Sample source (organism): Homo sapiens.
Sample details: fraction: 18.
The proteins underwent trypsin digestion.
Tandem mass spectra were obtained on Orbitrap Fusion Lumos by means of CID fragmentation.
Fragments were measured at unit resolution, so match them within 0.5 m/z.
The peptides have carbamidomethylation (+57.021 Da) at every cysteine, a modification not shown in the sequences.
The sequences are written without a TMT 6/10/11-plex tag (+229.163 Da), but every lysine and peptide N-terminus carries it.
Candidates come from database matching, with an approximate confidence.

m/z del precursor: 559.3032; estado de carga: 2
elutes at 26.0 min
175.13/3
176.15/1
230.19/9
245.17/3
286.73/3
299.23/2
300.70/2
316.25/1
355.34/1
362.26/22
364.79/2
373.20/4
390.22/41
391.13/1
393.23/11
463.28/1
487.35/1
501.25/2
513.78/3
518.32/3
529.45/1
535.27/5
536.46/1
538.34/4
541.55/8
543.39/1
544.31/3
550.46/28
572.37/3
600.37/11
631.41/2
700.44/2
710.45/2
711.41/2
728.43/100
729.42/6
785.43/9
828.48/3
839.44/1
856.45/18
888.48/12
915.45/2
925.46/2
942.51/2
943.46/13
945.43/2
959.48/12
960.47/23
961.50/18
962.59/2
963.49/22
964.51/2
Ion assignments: y1 (175.13) | y5 (518.32) | y7 (728.43) | b3 (600.37) | b5 (785.43) | b6 (856.45) | b7 (943.46) | y2-NH3 (245.17) | y4-NH3 (373.20) | a1 (362.26) | a3 (572.37) | a4 (700.44) | a6 (828.48) | a7 (915.45) | y4 or b1 (390.22) | precursor-H2O++ (550.46) | y7 isotope (729.42)
Ranked matches: {"CPLQGASR": 0.99}
Mods: only the fixed ones; Calculated monoisotopic mass: 1116.5913 Da; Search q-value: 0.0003; From protein: Chondroitin sulfate glucuronyltransferase (CHPF2, Q9P2E5); Precursor neutral mass: 1116.592 Da; Order not fixed by the main ion series: P2-L3, Q4-G5